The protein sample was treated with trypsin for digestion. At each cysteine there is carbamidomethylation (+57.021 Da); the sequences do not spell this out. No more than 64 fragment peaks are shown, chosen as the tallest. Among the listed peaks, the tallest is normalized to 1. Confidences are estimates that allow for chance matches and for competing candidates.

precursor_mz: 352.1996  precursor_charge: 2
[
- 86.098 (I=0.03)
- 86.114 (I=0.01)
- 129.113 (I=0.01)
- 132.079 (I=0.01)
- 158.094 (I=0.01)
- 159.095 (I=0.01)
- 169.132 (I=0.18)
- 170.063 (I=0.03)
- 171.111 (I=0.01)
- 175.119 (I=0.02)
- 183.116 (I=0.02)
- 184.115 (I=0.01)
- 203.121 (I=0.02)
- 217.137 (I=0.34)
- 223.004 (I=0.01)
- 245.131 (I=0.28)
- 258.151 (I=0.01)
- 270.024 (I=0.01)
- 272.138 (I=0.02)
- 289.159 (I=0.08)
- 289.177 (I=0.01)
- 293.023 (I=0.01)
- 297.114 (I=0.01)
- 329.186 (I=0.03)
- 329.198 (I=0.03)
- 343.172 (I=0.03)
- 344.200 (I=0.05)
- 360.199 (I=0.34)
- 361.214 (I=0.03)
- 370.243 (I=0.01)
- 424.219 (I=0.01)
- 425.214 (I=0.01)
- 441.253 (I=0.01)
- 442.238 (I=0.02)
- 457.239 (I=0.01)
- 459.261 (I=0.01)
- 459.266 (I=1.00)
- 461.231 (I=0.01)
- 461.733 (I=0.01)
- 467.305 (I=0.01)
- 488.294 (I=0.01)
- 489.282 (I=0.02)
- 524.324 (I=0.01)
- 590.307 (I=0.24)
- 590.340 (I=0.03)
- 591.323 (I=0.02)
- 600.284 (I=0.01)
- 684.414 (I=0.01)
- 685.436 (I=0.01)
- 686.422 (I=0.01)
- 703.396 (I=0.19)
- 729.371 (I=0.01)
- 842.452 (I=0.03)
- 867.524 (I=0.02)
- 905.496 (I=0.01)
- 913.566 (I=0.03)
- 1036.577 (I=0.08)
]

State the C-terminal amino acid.
R = arginine.

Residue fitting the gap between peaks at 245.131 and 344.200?
The observed gap, 99.069, agrees with the residue mass of valine (V), 99.068.

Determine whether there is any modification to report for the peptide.
No, none to report.

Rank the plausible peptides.
LMVAGGR
Conf.: 99%
Competing matches: none in contention

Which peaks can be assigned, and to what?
[(86.098, "imm(L/I)"), (129.113, "imm(R)"), (158.094, "y1-NH3"), (171.111, "int(VA)"), (175.119, "y1"), (217.137, "a2"), (245.131, "b2"), (272.138, "y3-NH3"), (289.159, "y3"), (343.172, "y4-NH3"), (344.200, "b3"), (360.199, "y4"), (442.238, "y5-NH3"), (459.266, "y5"), (590.307, "y6"), (703.396, "p")]

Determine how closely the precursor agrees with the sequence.
From the calculated m/z, 352.1996, an error of 0.0 ppm follows.